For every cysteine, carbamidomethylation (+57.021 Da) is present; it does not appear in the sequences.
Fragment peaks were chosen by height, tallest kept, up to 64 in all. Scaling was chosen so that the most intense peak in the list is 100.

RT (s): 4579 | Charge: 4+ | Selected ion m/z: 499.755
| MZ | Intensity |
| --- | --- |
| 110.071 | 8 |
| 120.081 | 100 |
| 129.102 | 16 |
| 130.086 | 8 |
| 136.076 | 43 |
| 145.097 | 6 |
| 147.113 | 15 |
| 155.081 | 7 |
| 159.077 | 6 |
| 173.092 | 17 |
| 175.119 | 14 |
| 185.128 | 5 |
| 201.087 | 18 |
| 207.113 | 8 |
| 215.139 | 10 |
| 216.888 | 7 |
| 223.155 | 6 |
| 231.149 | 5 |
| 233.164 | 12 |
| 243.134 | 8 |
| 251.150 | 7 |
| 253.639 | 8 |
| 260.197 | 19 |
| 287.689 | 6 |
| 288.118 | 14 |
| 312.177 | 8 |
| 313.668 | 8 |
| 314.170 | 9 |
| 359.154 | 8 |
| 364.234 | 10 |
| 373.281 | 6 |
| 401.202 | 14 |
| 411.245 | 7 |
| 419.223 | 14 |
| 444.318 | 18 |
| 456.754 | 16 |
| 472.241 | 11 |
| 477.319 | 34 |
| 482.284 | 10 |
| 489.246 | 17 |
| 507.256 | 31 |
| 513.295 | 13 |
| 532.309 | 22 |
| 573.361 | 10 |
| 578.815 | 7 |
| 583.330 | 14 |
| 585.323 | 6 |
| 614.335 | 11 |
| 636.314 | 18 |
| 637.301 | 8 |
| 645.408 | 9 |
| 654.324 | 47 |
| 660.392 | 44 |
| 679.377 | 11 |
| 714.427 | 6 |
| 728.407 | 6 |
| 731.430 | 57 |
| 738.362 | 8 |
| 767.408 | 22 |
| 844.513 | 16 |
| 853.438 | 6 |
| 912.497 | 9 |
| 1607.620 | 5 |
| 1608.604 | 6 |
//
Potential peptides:
#1 AEIEYYAMLSK[GG]TAVHR, high
Formula: C88H138N24O27S
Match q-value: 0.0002
Species: Phaffia rhodozyma
Stretches of unproven order: A1-E2, E4-Y6, S10-K11
Explained peaks: 175.119 y1, 312.177 y2, 411.245 y3, 482.284 y4, 583.330 y5, 912.497 y7, 456.754 y7^2+, 513.295 y8^2+, 578.815 y9^2+, 614.335 y10^2+, 201.087 b2, 314.170 b3, 173.092 a2, 110.071 immonium H, 136.076 immonium Y
Probable co-eluting peptide: KYNTFLASEALIK/3 at m/z 499.95, with 147.113 y1, 260.197 y2, 373.281 y3, 444.318 y4, 507.256 b4, 573.361 y5, 654.324 b5, 660.392 y6, 731.430 y7, 767.408 b6, 844.513 y8

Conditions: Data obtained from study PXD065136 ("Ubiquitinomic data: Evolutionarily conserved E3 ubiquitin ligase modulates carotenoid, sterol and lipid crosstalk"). The origin of the sample is Phaffia rhodozyma. The study asks how the E3 ubiquitin ligase PTR1 regulates carotenoid, sterol and lipid metabolism in the astaxanthin-producing yeast Xanthophyllomyces dendrorhous. Ubiquitinated peptides from wild-type strain CBS 6938 cells were compared with those from a PTR1-disrupted mutant. Recorded for this sample: strain: CBS 6938; material: cells; time: 12 h culture; extract: K-ε-GG ubiquitin remnant peptide enrichment. The sample was digested using trypsin. For these measurements the instrument was Q Exactive HF-X and fragmentation was done by HCD.